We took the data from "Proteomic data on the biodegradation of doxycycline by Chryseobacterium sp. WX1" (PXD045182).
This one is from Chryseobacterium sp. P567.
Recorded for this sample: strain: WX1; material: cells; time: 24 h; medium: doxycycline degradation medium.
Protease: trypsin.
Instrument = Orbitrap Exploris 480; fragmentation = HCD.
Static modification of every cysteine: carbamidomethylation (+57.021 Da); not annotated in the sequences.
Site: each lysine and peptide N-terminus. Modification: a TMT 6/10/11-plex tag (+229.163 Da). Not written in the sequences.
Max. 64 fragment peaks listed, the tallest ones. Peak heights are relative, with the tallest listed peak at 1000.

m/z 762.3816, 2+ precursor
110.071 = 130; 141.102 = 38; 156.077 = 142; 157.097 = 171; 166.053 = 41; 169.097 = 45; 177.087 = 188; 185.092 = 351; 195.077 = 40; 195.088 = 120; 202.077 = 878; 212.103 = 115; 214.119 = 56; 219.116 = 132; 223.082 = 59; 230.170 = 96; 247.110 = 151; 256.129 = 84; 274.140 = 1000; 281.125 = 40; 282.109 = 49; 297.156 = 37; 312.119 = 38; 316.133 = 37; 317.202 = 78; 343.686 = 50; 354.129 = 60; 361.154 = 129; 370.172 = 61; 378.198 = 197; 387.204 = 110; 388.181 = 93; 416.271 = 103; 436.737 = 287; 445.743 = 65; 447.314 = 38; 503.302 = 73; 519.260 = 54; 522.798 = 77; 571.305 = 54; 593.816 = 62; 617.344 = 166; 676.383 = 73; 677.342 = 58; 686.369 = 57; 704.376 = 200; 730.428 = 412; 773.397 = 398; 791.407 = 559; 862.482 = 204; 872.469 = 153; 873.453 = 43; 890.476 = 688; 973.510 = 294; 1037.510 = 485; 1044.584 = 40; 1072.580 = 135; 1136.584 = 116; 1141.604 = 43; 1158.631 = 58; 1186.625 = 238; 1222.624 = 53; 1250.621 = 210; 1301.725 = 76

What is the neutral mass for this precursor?
A neutral mass of 1522.749 Da follows from (m/z − 1.00728) × 2.

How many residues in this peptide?
13 residues in total.

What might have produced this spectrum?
{"SVSNSSVM(ox)VNPSA": "confident"}

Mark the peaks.
internal PS-CO at 157.097, y2+ at 177.087, internal PS at 185.092, internal NP at 212.103, internal VN at 214.119, internal VM(ox)-CO at 219.116, whole tag at 230.170, internal VM(ox) at 247.110, y3-H2O+ at 256.129, y3+ at 274.140, b1+ at 317.202, internal M(ox)VN at 361.154, y4-H2O+ at 370.172, y4+ at 388.181, b2+ at 416.271, b3+ at 503.302, b4+ at 617.344, a5+ at 676.383, b5-H2O+ at 686.369, b5+ at 704.376, b6-H2O+ at 773.397, b6+ at 791.407, a7+ at 862.482, b7-H2O+ at 872.469, b7-NH3+ at 873.453, b7+ at 890.476, b8-CH4SO+ at 973.510, b8+ at 1037.510, b9-CH4SO+ at 1072.580, b9+ at 1136.584, b10-CH4SO+ at 1186.625, a10+ at 1222.624, b10+ at 1250.621

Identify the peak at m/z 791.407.
m/z 791.407, ion b6+, the first 6 residues (SVSNSS), charge 1+.

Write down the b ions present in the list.
b1, b2, b3, b4, b5, b6, b7, b8, b9 and b10.

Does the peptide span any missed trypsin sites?
Zero.

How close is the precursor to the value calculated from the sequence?
The theoretical m/z is 762.3823, which gives an error of -0.9 ppm.